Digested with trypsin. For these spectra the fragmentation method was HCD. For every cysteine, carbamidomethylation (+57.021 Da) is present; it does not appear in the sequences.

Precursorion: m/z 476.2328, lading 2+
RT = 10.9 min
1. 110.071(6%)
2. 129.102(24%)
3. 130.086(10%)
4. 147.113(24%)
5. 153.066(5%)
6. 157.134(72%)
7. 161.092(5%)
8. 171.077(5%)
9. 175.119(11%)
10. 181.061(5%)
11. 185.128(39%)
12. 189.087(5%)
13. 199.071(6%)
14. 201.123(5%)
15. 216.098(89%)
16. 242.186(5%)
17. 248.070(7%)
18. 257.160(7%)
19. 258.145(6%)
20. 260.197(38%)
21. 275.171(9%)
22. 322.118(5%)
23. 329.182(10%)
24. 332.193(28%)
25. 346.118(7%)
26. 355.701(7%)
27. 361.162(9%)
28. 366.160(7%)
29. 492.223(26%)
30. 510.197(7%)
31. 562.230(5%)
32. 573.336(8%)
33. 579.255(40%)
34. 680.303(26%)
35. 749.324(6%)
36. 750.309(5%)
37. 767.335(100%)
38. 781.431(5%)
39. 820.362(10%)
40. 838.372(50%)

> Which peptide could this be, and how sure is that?
LASTSCGQK (99%)

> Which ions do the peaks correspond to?
- 129.102: y1-H2O+
- 130.086: y1-NH3+
- 147.113: y1+
- 157.134: a2+
- 161.092: internal ST-CO
- 171.077: internal ST-H2O
- 185.128: b2+
- 189.087: internal ST
- 248.070: internal SC
- 257.160: y2-H2O+
- 258.145: y2-NH3+
- 275.171: y2+
- 332.193: y3+
- 346.118: internal CGQ
- 492.223: y4+
- 562.230: y5-NH3+
- 579.255: y5+
- 680.303: y6+
- 749.324: y7-H2O+
- 750.309: y7-NH3+
- 767.335: y7+
- 820.362: y8-H2O+
- 838.372: y8+

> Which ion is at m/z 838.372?
The signal at m/z 838.372 corresponds to y8+, namely the last 8 residues (ASTSCGQK), charge 1+.

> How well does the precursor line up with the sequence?
Error in ppm: +2.0 (calculated m/z 476.2318).